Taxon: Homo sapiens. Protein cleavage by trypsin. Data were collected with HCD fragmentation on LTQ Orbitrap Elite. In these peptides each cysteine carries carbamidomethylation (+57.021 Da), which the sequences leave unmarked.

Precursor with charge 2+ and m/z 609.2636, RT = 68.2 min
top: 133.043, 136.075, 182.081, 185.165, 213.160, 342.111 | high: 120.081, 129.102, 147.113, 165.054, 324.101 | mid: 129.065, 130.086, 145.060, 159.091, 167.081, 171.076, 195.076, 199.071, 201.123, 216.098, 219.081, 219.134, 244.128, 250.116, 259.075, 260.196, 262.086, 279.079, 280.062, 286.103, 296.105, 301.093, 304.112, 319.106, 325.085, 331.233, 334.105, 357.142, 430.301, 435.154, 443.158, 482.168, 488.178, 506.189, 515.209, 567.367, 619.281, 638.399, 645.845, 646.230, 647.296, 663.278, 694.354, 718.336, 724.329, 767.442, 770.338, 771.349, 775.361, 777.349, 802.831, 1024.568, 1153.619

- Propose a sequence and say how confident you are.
  LVMSDTAGTCY - 99%

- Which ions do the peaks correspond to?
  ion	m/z
imm C(cam)	133.043
imm Y	136.075
y1	182.081
a2	185.165
b2	213.160
int. SDT-H2O	286.103
int. GTC-H2O	301.093
int. SDT	304.112
int. GTC	319.106
y2-H2O	324.101
int. MSD	334.105
y2	342.111
int. MSDT	435.154
y3	443.158
y4-H2O	482.168
b6	647.296
b7	718.336
b8	775.361

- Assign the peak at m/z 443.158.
  The ion observed at m/z 443.158 is y3. It represents the last 3 residues (TCY), charge 1+.

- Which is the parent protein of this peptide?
  Immunoglobulin mu heavy chain (P0DOX6), residues 566 to 576.